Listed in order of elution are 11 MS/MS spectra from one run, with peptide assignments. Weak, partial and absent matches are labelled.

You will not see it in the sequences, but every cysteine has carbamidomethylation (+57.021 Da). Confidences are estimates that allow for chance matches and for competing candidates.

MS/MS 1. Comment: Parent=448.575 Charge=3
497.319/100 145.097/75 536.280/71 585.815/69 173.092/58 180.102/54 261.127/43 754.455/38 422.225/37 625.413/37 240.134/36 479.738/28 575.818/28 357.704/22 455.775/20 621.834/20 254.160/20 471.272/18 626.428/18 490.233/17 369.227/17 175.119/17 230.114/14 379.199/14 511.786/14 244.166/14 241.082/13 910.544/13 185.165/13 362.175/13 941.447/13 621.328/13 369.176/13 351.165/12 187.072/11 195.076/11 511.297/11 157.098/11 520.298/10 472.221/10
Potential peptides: {"TAVLDESRPQAR via the M+1 peak": 0.99}
Monoisotopic mass: 1341.7001 Da
Fragment assignments: 145.097 a2 | 173.092 b2 | 175.119 y1 | 244.166 a3 | 254.160 int RP | 357.704 y6^2 | 422.225 y7^2 | 471.272 y4 | 479.738 y8^2 | 536.280 y9^2 | 585.815 y10^2 | 621.328 y11^2 | 621.834 y11^2 13C | 941.447 y8-17

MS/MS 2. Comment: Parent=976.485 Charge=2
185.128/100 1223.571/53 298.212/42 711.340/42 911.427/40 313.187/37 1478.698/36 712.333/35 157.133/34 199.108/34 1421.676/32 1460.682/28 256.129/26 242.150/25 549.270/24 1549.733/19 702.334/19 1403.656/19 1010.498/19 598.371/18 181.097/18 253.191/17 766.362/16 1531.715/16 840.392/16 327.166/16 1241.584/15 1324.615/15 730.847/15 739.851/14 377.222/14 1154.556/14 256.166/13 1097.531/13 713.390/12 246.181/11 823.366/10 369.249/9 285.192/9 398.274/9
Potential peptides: no reliable match

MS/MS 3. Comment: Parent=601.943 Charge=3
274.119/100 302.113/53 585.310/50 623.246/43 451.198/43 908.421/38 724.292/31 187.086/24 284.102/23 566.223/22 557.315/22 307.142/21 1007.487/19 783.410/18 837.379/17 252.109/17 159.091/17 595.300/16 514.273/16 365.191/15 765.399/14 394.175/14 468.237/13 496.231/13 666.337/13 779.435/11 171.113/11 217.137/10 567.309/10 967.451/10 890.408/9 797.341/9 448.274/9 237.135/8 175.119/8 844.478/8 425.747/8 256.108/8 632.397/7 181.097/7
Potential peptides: {"DWMLNHVALTGN(deam)GSCK": 0.99}
Monoisotopic mass: 1802.8080 Da
Fragment assignments: 159.091 immonium W | 171.113 int VA | 237.135 int HV | 252.109 int NH | 274.119 a2 | 284.102 b2-18 | 302.113 b2 | 307.142 y2 | 365.191 int LNH | 394.175 y3 | 451.198 y4 | 496.231 int MLNH | 566.223 y5 | 623.246 y6 | 724.292 y7 | 797.341 b6 | 837.379 y8 | 890.408 y9-18 | 908.421 y9 | 967.451 b8 | 1007.487 y10

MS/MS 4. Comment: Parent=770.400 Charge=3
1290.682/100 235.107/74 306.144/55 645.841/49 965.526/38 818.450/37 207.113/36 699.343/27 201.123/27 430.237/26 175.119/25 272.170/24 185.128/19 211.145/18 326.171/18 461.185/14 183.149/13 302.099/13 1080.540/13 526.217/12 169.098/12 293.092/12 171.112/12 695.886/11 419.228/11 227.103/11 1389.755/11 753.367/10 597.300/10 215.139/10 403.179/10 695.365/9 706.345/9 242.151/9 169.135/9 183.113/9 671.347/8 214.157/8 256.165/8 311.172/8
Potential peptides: {"YAALASDN(deam)LVPLDFPYKPGTR": 0.85, "something else": 0.15}
Monoisotopic mass: 2308.1739 Da
Fragment assignments: 175.119 y1 | 183.149 int PL-28 | 185.128 int AL | 207.113 a2 | 211.145 int PL | 235.107 b2 | 256.165 int AAL | 306.144 b3 | 326.171 int PLD | 419.228 b4 | 430.237 y4 | 645.841 y11^2 | 818.450 y7 | 965.526 y8 | 1080.540 y9 | 1290.682 y11 | 1389.755 y12

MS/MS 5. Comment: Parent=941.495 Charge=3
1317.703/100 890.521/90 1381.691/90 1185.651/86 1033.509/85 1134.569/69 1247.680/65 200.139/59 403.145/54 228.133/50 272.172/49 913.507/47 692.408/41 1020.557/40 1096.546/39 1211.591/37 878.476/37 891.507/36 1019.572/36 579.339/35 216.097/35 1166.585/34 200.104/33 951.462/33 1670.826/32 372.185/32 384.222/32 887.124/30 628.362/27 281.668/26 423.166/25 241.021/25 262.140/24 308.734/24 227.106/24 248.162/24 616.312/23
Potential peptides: {"LAAQLGSNLQGVCYVLDEPTIGLHPR via the M+1 peak": 0.90}
Monoisotopic mass: 2820.4592 Da
Fragment assignments: 272.172 y2 | 372.185 int LGSN | 384.222 b4 | 423.166 int VCY | 579.339 y5 | 692.408 y6 | 890.521 y8 | 1019.572 y9 | 1134.569 y10 | 1247.680 y11 | 1670.826 b16-17

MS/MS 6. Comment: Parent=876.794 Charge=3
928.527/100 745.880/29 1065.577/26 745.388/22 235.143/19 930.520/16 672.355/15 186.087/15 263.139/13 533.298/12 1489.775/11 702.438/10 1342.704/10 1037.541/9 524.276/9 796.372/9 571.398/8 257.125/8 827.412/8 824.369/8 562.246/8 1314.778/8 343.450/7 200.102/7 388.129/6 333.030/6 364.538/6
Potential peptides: {"LKSQGVDFVYFGGYHPEMGLLLR via the M+2 peak": 0.90}
Monoisotopic mass: 2625.3414 Da
Fragment assignments: 186.087 int QG | 263.139 int VY | 533.298 y9^2 | 571.398 y5 | 702.438 y6 | 745.388 y13^2 | 928.527 y8 | 1065.577 y9 | 1342.704 y12 | 1489.775 y13

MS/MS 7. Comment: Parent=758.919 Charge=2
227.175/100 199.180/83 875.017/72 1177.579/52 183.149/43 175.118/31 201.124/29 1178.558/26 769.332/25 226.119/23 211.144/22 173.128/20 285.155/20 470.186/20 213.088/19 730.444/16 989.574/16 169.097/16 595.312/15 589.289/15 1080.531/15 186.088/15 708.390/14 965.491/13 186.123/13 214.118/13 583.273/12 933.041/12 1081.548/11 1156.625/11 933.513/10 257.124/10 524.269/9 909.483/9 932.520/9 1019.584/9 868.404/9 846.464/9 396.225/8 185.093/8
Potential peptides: {"ILLPDEQIADVYK": 0.99}
Monoisotopic mass: 1515.8185 Da
Fragment assignments: 199.180 a2 | 227.175 b2 | 470.186 int PDEQ | 524.269 y4 | 583.273 int PDEQI | 589.289 y10^2 | 595.312 y5 | 708.390 y6 | 965.491 y8 | 1080.531 y9 | 1177.579 y10

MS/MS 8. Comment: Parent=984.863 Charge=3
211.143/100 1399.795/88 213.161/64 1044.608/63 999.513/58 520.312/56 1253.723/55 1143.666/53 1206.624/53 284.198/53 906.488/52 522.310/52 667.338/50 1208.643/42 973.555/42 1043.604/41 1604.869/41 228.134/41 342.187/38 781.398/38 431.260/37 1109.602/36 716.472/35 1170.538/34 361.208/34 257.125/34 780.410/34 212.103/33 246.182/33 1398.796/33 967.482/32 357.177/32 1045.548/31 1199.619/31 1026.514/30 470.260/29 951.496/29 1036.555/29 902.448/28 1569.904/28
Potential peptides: {"IVAIGLNYADHAAEAGMPLPTEPIVFLK via the M+2 peak": 0.55, "something else": 0.45}
Fragment assignments: 213.161 b2 | 284.198 b3 | 522.310 y9^2 | 716.472 y6 | 1043.604 y9 | 1044.608 y9 13C | 1045.548 y20-17^2

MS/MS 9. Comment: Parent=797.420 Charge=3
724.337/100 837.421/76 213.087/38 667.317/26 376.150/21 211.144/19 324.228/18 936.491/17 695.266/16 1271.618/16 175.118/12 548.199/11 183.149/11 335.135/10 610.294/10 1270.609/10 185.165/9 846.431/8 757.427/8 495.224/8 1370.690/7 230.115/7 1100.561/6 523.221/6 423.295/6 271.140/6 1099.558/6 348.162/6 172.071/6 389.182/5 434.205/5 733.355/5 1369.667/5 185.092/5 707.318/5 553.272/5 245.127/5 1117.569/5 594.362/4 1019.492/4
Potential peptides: {"LKGIEELAHYIVDEVQDVYR via the M+1 peak": 0.20, "LPLVGGHEGAGVVVGMGENVKGWK": 0.20, "something else": 0.60}
Another sequence also explains some of the peaks.
Fragment assignments, taking the likeliest candidate: 175.118 y1 | 553.272 y9-17^2 | 1099.558 b19-17^2

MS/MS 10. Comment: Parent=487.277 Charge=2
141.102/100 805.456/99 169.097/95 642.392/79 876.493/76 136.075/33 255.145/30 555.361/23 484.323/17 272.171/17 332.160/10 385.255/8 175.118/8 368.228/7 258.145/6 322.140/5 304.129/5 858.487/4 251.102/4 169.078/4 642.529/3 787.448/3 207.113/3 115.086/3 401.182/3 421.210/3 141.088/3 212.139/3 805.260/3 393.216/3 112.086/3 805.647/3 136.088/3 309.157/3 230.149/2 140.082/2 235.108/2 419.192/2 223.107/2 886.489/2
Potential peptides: {"PAYSAVLPR": 0.99}
Monoisotopic mass: 972.5393 Da
Fragment assignments: 112.086 immonium R-17 | 136.075 immonium Y | 141.102 a2 | 169.097 b2 | 175.118 y1 | 207.113 int AY-28 | 223.107 int YS-28 | 235.108 int AY | 251.102 int YS | 255.145 y2-17 | 258.145 int SAV | 272.171 y2 | 304.129 int AYS-18 | 322.140 int AYS | 332.160 b3 | 368.228 y3-17 | 385.255 y3 | 401.182 b4-18 | 419.192 b4 | 421.210 int YSAV | 484.323 y4 | 555.361 y5 | 642.392 y6 | 787.448 y7-18 | 805.456 y7 | 858.487 y8-18 | 876.493 y8

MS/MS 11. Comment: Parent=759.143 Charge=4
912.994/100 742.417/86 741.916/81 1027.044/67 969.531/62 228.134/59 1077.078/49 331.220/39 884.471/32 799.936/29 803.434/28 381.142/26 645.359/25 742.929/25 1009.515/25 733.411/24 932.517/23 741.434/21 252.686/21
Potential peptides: {"NITDYGAFVDLGGIDGLLHITDLAW(diox)RR": 0.35, "something else": 0.65}
Fragment assignments: 228.134 b2 | 331.220 y2 | 733.411 y5 | 741.916 y12^2 | 742.417 y12^2 13C | 884.471 y15^2 | 912.994 y16^2 | 969.531 y17^2 | 1027.044 y18^2

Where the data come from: Species: Cupriavidus metallidurans CH34. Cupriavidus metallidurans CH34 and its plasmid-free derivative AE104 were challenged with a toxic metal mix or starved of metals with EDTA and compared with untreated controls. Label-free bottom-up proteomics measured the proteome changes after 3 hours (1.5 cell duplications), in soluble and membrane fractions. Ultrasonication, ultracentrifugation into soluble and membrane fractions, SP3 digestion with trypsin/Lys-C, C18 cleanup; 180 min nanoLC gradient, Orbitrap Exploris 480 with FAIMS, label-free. Sample details: medium: Tris-buffered mineral salt medium with sodium gluconate. The protease here was trypsin. Instrument used: Orbitrap Exploris 480. Fragmentation used: HCD.